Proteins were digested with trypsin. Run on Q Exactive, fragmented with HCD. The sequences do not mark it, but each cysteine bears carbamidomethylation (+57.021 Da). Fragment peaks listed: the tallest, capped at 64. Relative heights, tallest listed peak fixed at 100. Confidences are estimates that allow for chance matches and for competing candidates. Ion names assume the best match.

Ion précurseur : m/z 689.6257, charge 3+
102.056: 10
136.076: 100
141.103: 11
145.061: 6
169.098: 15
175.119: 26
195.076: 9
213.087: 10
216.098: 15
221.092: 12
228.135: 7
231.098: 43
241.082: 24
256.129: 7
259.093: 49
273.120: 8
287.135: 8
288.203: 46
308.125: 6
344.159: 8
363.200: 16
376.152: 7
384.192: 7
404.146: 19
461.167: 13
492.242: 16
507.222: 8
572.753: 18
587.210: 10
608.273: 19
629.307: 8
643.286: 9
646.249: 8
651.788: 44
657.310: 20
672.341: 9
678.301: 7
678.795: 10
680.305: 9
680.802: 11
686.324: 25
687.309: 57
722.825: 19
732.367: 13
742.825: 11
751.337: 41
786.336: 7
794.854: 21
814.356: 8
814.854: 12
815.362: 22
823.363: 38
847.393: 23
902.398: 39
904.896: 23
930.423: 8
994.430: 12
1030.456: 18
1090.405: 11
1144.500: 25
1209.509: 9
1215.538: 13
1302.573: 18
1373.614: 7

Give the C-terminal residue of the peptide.
It is arginine (R).

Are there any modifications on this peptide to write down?
None to report.

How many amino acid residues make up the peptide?
The peptide has 20 residues.

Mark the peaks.
  102.056 a1
  136.076 imm Y
  145.061 int. GS
  175.119 y1
  216.098 int. QS
  221.092 int. YG
  231.098 a2
  241.082 b2-18
  259.093 b2
  273.120 int. SAN
  287.135 int. SGAA
  308.125 int. YGS
  344.159 int. ASAN
  363.200 y3
  404.146 b3-18
  461.167 b4-18
  492.242 y4
  507.222 y9-17^2+
  572.753 y10^2+
  608.273 y11^2+
  629.307 y5
  651.788 y12^2+
  678.301 y13-18^2+
  678.795 y13-17^2+
  686.324 y6
  687.309 y13^2+
  722.825 y14^2+
  742.825 y15-17^2+
  751.337 y15^2+
  786.336 y16-17^2+
  794.854 y16^2+
  814.356 y17-18^2+
  814.854 y17-17^2+
  815.362 y7
  823.363 y17^2+
  902.398 y8
  904.896 y18^2+
  1030.456 y9
  1144.500 y10
  1215.538 y11
  1302.573 y12
  1373.614 y13

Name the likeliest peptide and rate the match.
EEYGSGAASANQSEGHESTR 99%

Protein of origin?
Midasin (MDN1, A0A8V0XG49, Gallus gallus), residues 5044 to 5063.

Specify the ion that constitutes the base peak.
That's imm Y at m/z 136.076, in other words the immonium ion of tyrosine.

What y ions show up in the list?
y1, y3, y4, y5, y6, y7, y8, y9, y10, y11, y12, y13, y14, y15, y16, y17 and y18.